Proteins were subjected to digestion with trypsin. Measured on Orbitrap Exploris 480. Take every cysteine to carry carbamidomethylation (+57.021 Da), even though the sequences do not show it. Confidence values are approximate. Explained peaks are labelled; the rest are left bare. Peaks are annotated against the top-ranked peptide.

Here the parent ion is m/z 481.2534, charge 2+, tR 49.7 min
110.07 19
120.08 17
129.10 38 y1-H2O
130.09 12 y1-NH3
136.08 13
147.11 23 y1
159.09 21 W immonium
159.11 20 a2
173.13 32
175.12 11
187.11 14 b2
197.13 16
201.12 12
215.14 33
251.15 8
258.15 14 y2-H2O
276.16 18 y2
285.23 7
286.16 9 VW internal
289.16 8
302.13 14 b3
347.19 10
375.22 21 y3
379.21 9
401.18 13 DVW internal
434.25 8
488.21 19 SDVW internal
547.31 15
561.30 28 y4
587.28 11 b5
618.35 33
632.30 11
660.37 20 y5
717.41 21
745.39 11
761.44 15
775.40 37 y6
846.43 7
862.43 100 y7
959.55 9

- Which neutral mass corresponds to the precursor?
  Subtract 1.00728 from the m/z and multiply the result by 2: 960.492 Da.

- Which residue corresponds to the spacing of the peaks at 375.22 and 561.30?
  The gap amounts to 186.08; the matching residue is tryptophan (W) at residue mass 186.08.

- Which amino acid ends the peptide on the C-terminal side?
  K, that is, lysine.

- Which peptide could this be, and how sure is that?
  VSDVWVEK
Confidence in the match: very high
Other candidates: none

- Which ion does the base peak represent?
  The signal at m/z 862.43 is annotated y7: the last 7 residues (SDVWVEK), charge 1+.

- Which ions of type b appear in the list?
  b2, b3 and b5.